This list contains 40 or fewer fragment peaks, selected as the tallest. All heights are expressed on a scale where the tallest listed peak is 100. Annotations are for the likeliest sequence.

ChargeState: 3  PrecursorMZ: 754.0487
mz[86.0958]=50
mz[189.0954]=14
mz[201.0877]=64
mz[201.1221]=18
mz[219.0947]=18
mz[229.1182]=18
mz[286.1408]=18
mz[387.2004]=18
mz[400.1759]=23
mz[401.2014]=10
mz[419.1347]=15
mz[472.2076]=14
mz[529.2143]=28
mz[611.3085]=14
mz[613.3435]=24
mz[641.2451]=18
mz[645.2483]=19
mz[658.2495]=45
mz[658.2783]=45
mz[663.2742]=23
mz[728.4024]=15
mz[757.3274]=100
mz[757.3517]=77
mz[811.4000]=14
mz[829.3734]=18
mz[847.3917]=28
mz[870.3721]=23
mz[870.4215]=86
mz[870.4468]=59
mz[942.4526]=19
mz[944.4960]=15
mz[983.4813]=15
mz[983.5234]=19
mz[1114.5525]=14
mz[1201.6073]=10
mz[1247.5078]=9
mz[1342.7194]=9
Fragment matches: y2 +EA (219.0947); b2 +[Carbamidomethyl]-ID (286.1408); b3 +N (400.1759); b5 +EE (658.2783); b6 +V (757.3274); b7 +L (870.4215); b8 +I (983.5234); b9 +M (1114.5525); y2-H2O (201.0877); b5-NH3 (641.2451); EV-CO internal (201.1221); EV internal (229.1182); NEEV internal (472.2076); imm(L/I) (86.0958)
Best hit: [Carbamidomethyl]-IDNEEVLIMSESDILAIVEA
Chance of being right: 35%
Next best: another sequence or form 65%
Neutral mass: 2259.124 Da

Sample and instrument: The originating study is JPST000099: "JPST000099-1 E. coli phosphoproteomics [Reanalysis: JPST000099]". Sample from Escherichia coli. Enzymatic digestion was performed using trypsin. For these measurements the instrument was TripleTOF 5600.